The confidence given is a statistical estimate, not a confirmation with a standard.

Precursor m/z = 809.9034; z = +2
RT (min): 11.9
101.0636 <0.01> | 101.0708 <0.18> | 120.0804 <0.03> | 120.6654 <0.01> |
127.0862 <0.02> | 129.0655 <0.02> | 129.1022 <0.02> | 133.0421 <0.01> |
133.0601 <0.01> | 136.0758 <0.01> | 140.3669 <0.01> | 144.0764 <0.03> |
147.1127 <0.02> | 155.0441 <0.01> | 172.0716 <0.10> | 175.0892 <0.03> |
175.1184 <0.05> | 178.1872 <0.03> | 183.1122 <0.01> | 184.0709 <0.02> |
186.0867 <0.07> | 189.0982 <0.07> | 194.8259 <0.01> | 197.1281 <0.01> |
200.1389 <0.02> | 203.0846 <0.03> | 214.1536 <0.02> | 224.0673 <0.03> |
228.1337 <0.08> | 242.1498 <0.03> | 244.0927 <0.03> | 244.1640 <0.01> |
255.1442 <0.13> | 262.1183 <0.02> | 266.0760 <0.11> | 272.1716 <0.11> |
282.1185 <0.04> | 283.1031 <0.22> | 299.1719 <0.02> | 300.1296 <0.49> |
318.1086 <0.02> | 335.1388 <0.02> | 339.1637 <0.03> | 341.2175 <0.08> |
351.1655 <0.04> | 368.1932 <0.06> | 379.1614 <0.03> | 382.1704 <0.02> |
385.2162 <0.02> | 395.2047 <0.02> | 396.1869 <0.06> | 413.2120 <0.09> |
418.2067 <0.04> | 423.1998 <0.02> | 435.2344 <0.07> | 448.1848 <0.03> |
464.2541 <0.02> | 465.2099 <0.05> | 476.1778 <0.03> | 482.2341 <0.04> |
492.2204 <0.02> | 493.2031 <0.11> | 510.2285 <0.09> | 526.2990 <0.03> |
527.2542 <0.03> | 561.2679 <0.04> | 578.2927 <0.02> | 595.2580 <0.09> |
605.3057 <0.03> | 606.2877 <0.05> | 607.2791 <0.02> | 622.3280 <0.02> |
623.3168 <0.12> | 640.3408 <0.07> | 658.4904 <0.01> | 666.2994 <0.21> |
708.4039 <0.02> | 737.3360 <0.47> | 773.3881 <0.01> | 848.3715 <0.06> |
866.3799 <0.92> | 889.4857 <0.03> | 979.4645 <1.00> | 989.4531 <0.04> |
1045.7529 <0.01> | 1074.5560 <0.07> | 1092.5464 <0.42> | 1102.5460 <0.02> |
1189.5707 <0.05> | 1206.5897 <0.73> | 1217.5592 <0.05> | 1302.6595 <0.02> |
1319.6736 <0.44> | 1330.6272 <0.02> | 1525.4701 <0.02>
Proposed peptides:
  NGQLNLIEAAC(cam)YPR | very high
Modified residues: carbamidomethylation on C11 | Intensity explained: 81% | Backbone bonds with an ion: 12 of 13 | Precursor neutral mass: 1617.792 Da | Order taken from the database: N1-G2
Explained peaks: 175.1184 is y1; 272.1716 is y2; 435.2344 is y3; 595.2580 is y4; 666.2994 is y5; 737.3360 is y6; 866.3799 is y7; 979.4645 is y8; 1092.5464 is y9; 1206.5897 is y10; 1319.6736 is y11; 172.0716 is b2; 300.1296 is b3; 413.2120 is b4; 527.2542 is b5; 640.3408 is b6; 255.1442 is y2-NH3; 418.2067 is y3-NH3; 848.3715 is y7-H2O; 1189.5707 is y10-NH3; 1302.6595 is y11-NH3; 155.0441 is b2-NH3; 282.1185 is b3-H2O; 283.1031 is b3-NH3; 395.2047 is b4-H2O; 396.1869 is b4-NH3; 510.2285 is b5-NH3; 622.3280 is b6-H2O; 623.3168 is b6-NH3; 144.0764 is a2; 385.2162 is a4; 186.0867 is int GQ; 200.1389 is int LN-CO; 214.1536 is int QL-CO; 228.1337 is int LN; 242.1498 is int QL; 299.1719 is int GQL; 341.2175 is int LNL; 101.0708 is imm Q; 133.0421 is imm C(cam); 136.0758 is imm Y

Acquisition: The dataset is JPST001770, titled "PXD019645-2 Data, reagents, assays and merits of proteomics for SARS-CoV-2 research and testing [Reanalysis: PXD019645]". The enzyme used for digestion was trypsin. Run on Orbitrap Fusion Lumos.